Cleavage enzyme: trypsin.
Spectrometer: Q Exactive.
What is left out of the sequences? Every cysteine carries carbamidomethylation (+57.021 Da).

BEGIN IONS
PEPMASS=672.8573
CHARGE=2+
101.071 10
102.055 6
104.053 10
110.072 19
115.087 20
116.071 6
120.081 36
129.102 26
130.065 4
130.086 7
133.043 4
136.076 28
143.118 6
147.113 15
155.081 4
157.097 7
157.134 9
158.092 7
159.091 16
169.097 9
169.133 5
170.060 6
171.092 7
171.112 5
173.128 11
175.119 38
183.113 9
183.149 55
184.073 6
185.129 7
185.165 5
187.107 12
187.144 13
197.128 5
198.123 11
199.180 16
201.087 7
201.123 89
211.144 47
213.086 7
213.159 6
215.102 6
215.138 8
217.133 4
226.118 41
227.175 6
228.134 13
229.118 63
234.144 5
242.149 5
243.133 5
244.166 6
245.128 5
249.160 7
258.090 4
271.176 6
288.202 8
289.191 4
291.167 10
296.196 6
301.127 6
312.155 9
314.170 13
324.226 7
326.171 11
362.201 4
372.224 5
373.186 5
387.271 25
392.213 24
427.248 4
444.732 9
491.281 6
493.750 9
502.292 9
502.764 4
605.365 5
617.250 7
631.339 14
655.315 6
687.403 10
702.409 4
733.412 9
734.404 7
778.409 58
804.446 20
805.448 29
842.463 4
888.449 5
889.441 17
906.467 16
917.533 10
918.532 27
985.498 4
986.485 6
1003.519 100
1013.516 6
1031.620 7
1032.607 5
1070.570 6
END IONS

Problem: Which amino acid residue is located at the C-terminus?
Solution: Arginine (R)

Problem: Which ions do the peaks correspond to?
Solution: 175.119 -> y1 | 288.202 -> y2 | 387.271 -> y3 | 631.339 -> y5 | 778.409 -> y6 | 906.467 -> y7 | 1003.519 -> y8 | 229.118 -> b2 | 158.092 -> y1-NH3 | 271.176 -> y2-NH3 | 888.449 -> y7-H2O | 889.441 -> y7-NH3 | 444.732 -> y7-H2O++ | 986.485 -> y8-NH3 | 493.750 -> y8-NH3++ | 201.123 -> a2 | 324.226 -> internal LIP | 373.186 -> internal PQF | 101.071 -> imm Q | 102.055 -> imm E | 120.081 -> imm F

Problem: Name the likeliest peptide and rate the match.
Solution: DLIPQFEDVIR, 90%

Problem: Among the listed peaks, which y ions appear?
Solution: y1, y2, y3, y5, y6, y7 and y8.